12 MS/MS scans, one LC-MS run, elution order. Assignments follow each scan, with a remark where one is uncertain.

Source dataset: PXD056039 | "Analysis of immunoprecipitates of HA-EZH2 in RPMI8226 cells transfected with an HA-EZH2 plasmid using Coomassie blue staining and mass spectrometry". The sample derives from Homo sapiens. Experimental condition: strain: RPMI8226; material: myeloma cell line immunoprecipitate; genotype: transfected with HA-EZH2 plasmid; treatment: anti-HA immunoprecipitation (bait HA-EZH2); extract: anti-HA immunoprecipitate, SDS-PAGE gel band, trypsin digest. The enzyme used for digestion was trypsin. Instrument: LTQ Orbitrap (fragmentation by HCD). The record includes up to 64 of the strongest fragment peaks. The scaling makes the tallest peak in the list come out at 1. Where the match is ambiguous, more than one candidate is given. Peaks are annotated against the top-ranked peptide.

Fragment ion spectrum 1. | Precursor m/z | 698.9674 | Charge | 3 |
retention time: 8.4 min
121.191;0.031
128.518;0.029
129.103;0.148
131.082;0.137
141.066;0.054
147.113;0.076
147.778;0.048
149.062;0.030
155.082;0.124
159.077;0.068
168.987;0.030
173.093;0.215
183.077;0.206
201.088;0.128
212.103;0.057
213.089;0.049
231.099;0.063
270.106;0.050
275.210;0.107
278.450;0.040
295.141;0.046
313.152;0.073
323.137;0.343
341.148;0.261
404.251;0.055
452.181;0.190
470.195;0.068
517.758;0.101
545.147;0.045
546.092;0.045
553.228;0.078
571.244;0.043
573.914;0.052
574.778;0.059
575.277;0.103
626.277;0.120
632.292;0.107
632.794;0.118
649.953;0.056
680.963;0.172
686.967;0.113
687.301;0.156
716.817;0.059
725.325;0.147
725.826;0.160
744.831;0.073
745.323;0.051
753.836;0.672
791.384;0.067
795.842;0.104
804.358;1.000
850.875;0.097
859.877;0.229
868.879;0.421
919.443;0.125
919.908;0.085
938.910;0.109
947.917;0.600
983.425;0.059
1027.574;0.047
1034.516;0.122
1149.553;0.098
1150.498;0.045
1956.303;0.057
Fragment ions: 147.113 (y1 +K) | 275.210 (y2 +K) | 404.251 (y3 +E) | 791.384 (y6 +EEE) | 1034.516 (y8 +DK) | 517.758 (y8++) | 575.277 (y9++ +N[Deamidated]) | 632.292 (y10++ +N) | 725.325 (y12++ +GE) | 753.836 (y13++ +G) | 804.358 (y14++ +T) | 868.879 (y15++ +E) | 947.917 (y17++ +GT) | 983.425 (y18++ +A) | 201.088 (b2 +EA) | 129.103 (y1-H2O) | 716.817 (y12-NH3++) | 744.831 (y13-H2O++) | 745.323 (y13-NH3++) | 795.842 (y14-NH3++) | 859.877 (y15-H2O++) | 938.910 (y17-H2O++) | 183.077 (b2-H2O) | 341.148 (b4-H2O) | 470.195 (b5-H2O) | 571.244 (b6-H2O) | 173.093 (a2) | 131.082 (int GT-CO) | 141.066 (int GT-H2O) | 159.077 (int GT) | 213.089 (int TE-H2O) | 231.099 (int TE) | 632.794 (y10++ iso1) | 725.826 (y12++ iso1)
Matches:
1) EAGTETGGENN[Deamidated]DKEEEEKK - medium
2) EAGTETGGEN[Deamidated]NDKEEEEKK - very low

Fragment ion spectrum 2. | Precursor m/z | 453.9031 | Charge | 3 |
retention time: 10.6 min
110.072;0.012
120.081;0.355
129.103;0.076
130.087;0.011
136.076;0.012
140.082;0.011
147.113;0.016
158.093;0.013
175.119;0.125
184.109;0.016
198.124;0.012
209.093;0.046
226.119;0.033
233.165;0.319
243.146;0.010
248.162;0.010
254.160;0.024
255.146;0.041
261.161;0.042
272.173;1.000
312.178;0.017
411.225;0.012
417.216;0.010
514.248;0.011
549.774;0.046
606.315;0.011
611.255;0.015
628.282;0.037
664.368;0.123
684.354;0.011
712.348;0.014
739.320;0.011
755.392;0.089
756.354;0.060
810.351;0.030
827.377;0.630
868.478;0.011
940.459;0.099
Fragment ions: 175.119 (y1 +R) | 272.173 (y2 +P) | 549.774 (y9++) | 606.315 (y10++ +I) | 261.161 (b2 +FI) | 158.093 (y1-NH3) | 254.160 (y2-H2O) | 255.146 (y2-NH3) | 243.146 (b2-H2O) | 684.354 (b6-H2O) | 233.165 (a2) | 120.081 (imm(F))
Matches:
1) FIAQNQNRDPR via the M+1 peak - high
Calculated mass: 1357.6851 Da

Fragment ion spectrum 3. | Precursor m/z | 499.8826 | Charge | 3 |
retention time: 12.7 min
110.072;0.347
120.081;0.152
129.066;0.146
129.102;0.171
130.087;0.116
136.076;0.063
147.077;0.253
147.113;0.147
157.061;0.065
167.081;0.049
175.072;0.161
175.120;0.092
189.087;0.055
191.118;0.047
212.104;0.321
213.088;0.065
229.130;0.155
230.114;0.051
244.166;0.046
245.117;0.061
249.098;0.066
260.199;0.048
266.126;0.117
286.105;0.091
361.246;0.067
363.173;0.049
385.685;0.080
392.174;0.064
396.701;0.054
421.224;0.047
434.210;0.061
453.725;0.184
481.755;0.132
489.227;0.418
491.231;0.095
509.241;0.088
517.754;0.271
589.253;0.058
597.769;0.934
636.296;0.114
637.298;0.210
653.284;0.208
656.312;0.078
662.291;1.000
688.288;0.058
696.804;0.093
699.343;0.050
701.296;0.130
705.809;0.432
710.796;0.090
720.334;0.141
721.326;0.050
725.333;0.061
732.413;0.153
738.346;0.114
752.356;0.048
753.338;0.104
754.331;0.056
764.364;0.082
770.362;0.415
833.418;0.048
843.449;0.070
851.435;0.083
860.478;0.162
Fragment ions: 175.120 (y1 +R) | 392.174 (y3 +GC[Carbamidomethyl]) | 489.227 (y4 +P) | 245.117 (y4++) | 636.296 (y5 +F) | 396.701 (y6++ +R) | 453.725 (y7++ +N) | 517.754 (y8++ +Q) | 597.769 (y9++ +C[Carbamidomethyl]) | 662.291 (y10++ +E) | 705.809 (y11++ +S) | 175.072 (b2 +SS) | 509.241 (y8-NH3++) | 589.253 (y9-NH3++) | 653.284 (y10-H2O++) | 696.804 (y11-H2O++) | 157.061 (b2-H2O) | 286.105 (b3-H2O) | 147.077 (a2) | 120.081 (imm(F))
Matches:
1) SSEC[Carbamidomethyl]QNRFPGC[Carbamidomethyl]R - high
Calculated mass: 1496.6249 Da

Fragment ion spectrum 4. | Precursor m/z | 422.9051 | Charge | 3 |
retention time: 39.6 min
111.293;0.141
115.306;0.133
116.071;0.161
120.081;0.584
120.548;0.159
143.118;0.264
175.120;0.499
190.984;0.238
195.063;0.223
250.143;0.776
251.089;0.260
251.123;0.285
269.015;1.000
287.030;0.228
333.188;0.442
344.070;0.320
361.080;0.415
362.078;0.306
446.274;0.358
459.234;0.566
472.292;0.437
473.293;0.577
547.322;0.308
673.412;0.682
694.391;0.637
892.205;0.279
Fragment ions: 175.120 (y1 +R) | 333.188 (y3 +GT) | 446.274 (y4 +L) | 547.322 (y5 +T) | 694.391 (y6 +F) | 459.234 (b4) | 120.081 (imm(F))
Matches:
1) SRNTIFTLGTR via the M+1 peak - high
Calculated mass: 1264.6888 Da

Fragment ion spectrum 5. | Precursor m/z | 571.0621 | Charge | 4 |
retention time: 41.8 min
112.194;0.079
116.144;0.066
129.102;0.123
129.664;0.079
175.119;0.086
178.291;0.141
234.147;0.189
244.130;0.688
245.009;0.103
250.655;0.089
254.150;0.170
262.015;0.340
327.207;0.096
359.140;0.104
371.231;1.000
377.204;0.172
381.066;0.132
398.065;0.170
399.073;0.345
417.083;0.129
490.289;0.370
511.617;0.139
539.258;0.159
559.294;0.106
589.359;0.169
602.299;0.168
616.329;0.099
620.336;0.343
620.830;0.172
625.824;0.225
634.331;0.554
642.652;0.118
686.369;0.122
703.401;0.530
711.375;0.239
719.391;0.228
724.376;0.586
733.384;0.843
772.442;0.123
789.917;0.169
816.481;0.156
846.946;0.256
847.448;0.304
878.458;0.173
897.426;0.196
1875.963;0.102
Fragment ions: 234.147 (y2 +SK) | 377.204 (y3 +E[Methyl]) | 490.289 (y4 +L) | 589.359 (y5 +V) | 703.401 (y6 +N) | 816.481 (y7 +I) | 634.331 (b12++) | 733.384 (b14++ +PT) | 789.917 (b15++ +I) | 846.946 (b16++ +N) | 129.102 (y1-H2O) | 686.369 (y6-NH3) | 625.824 (b12-NH3++) | 724.376 (b14-H2O++) | 847.448 (b16++ iso1)
Matches:
1) GRLPNNSSRPSTPTINVLE[Methyl]SK - low

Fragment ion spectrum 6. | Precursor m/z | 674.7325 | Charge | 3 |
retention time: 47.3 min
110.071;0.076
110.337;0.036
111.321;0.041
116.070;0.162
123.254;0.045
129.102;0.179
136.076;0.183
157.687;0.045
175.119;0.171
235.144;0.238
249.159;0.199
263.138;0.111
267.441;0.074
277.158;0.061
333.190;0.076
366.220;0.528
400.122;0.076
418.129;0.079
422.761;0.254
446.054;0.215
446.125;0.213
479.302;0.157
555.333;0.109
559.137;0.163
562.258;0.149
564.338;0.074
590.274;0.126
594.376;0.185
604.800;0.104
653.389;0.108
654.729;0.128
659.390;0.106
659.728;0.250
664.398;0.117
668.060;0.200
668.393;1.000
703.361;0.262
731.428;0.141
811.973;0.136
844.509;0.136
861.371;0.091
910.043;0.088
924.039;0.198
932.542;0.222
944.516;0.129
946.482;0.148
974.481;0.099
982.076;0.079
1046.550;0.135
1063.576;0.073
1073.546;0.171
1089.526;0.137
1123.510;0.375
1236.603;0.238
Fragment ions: 175.119 (y1 +R) | 333.190 (y3 +GT) | 1063.576 (y10) | 811.973 (y15++) | 932.542 (y17++ +IQ) | 594.376 (b5) | 731.428 (b6 +H) | 366.220 (b6++) | 844.509 (b7 +I) | 422.761 (b7++) | 479.302 (b8++ +L) | 944.516 (y9-H2O) | 1046.550 (y10-NH3) | 924.039 (y17-NH3++) | 564.338 (b10-H2O++) | 668.060 (precursor-H2O+++) | 668.393 (precursor-NH3+++) | 110.071 (imm(H))
Matches:
1) RIQPVHILTSVSSLRGTR via the M+2 peak - fairly high
Calculated mass: 2019.1701 Da

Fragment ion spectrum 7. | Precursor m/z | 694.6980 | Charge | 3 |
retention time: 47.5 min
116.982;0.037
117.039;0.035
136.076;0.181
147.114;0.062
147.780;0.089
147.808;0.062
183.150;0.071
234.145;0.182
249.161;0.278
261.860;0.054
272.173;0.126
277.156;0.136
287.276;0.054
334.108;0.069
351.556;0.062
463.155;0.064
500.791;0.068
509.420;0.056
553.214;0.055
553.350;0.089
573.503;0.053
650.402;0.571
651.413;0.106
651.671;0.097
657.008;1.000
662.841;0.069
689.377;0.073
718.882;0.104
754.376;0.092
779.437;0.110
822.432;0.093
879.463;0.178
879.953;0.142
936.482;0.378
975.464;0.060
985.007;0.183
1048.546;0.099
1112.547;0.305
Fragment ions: 147.114 (y1 +K) | 234.145 (y2 +S) | 689.377 (y6) | 500.791 (y9++ +PTI) | 822.432 (y15++) | 879.463 (y16++ +N) | 936.482 (y17++ +N) | 985.007 (y18++ +P) | 657.008 (y18+++) | 754.376 (b14++) | 183.150 (a2)
Matches:
1) LPNNS[Formyl]SRPSTPTINVLESK - very low
2) LPNNSS[Formyl]RPSTPTINVLESK - very low
3) LPNNSSRPS[Formyl]TPTINVLESK - very low
4) LPNNSSRPST[Formyl]PTINVLESK - very low

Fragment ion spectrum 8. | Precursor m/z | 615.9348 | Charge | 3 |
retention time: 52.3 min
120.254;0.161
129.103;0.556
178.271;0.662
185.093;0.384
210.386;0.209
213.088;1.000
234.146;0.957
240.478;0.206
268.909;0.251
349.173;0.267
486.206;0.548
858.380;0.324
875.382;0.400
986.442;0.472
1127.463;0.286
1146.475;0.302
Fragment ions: 234.146 (y2 +SK) | 349.173 (y3 +D) | 858.380 (y7) | 986.442 (y9 +GA) | 1146.475 (y10 +C[Carbamidomethyl]) | 213.088 (b2 +PD) | 486.206 (b4 +LC[Carbamidomethyl]) | 129.103 (y1-H2O) | 185.093 (a2)
Matches:
1) PDLC[Carbamidomethyl]LTC[Carbamidomethyl]GAADHWDSK - fairly high
Calculated mass: 1844.7822 Da

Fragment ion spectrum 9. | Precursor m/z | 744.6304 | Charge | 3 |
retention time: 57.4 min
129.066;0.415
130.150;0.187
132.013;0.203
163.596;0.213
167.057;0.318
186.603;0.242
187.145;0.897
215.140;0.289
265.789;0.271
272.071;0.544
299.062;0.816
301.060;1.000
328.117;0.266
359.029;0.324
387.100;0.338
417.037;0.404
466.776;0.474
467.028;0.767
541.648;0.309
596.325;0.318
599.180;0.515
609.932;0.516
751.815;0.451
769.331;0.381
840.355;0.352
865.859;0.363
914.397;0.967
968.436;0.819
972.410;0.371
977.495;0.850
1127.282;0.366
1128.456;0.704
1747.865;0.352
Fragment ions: 769.331 (y6) | 968.436 (y9 +GAA) | 1128.456 (y10 +C[Carbamidomethyl]) | 751.815 (y13++ +C[Carbamidomethyl]LT) | 914.397 (y16++ +PDL) | 609.932 (y16+++) | 272.071 (b2-H2O) | 387.100 (b3-H2O) | 599.180 (b5-H2O) | 328.117 (int DPD)
Matches:
1) EC[Carbamidomethyl]DPDLC[Carbamidomethyl]LTC[Carbamidomethyl]GAAD[Dehydrated]HWDSK - very low
2) EC[Carbamidomethyl]DPDLC[Carbamidomethyl]LTC[Carbamidomethyl]GAADHWD[Dehydrated]SK - very low
3) EC[Carbamidomethyl]DPDLC[Carbamidomethyl]LTC[Carbamidomethyl]GAADHWDS[Dehydrated]K - very low

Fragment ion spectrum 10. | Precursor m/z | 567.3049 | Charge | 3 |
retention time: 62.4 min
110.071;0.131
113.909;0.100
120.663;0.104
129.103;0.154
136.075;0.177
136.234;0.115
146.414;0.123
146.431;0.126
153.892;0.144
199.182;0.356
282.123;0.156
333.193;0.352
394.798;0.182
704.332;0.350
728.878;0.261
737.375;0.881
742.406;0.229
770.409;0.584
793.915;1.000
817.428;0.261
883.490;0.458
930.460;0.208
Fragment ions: 333.193 (y2 +WK) | 704.332 (y5 +NQE) | 817.428 (y6 +L) | 737.375 (y11++) | 793.915 (y12++ +L) | 770.409 (b6) | 883.490 (b7 +I) | 129.103 (y1-H2O) | 199.182 (a2)
Matches:
1) ILERT[Formyl]EILNQEWK - fairly high
Calculated mass: 1698.8941 Da

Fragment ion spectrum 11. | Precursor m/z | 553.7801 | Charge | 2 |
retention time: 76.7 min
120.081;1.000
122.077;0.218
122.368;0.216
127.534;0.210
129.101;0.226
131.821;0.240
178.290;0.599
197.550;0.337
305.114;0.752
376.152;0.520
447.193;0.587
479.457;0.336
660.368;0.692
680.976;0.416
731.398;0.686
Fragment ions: no assignments
Matches: not identified

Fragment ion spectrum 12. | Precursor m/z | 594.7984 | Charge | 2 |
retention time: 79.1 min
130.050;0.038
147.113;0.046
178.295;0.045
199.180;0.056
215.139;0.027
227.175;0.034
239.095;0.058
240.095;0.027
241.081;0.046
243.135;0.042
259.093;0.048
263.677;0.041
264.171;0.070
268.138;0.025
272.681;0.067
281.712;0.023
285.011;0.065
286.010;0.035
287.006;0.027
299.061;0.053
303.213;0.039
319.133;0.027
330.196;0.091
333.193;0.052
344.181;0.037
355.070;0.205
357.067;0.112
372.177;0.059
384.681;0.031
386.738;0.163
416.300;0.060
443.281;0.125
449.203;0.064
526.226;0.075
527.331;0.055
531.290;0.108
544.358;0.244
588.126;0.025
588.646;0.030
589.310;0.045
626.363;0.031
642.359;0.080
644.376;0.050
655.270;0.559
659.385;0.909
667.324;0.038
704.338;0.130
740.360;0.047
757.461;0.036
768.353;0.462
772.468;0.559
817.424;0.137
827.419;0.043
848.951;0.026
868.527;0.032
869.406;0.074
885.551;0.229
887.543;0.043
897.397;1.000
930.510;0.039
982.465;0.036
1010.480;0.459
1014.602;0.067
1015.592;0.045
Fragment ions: 147.113 (y1 +K) | 333.193 (y2 +W) | 704.338 (y5 +NQE) | 817.424 (y6 +L) | 930.510 (y7 +I) | 130.050 (b1 +[Formyl]-T) | 259.093 (b2 +E) | 372.177 (b3 +I) | 241.081 (b2-H2O) | 344.181 (a3)
Matches:
1) [Formyl]-TEILNQEWK - very low